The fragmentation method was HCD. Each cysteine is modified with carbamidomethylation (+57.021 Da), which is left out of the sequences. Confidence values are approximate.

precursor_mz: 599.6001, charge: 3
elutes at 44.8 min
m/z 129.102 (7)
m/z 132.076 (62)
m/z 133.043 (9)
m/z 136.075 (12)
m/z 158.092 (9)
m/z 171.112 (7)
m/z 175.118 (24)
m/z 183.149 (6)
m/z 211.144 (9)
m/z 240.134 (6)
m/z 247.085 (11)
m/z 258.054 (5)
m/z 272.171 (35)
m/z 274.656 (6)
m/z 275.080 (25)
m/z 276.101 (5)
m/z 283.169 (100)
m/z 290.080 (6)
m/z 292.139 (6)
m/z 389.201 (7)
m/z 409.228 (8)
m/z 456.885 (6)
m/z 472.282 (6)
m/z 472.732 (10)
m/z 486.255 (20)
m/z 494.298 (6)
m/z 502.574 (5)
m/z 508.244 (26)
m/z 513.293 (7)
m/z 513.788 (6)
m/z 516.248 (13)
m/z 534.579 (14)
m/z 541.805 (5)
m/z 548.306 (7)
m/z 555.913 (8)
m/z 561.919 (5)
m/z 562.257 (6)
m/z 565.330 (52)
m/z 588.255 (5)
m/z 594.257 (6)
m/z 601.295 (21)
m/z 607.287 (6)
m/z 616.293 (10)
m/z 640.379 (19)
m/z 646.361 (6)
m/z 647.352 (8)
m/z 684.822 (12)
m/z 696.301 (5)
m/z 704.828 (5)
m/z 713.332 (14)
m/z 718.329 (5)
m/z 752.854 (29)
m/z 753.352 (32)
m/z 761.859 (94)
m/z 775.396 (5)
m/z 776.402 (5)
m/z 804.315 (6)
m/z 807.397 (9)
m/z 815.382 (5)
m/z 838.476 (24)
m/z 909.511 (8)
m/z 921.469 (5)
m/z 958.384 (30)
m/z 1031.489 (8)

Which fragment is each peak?
133.043 imm. C(cam); 158.092 y1-NH3+; 175.118 y1+; 247.085 a2+; 258.054 b2-NH3+; 272.171 y2+; 274.656 y4-NH3++; 275.080 b2+; 283.169 y4++; 292.139 int. PGH; 508.244 y12+++; 548.306 y4-NH3+; 565.330 y4+; 607.287 y9-H2O++; 616.293 y9++; 684.822 y10++; 713.332 y11++; 752.854 y12-H2O++; 753.352 y12-NH3++; 761.859 y12++

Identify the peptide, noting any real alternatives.
NCPGHCLMFDHRPR
Assignment confidence: almost certain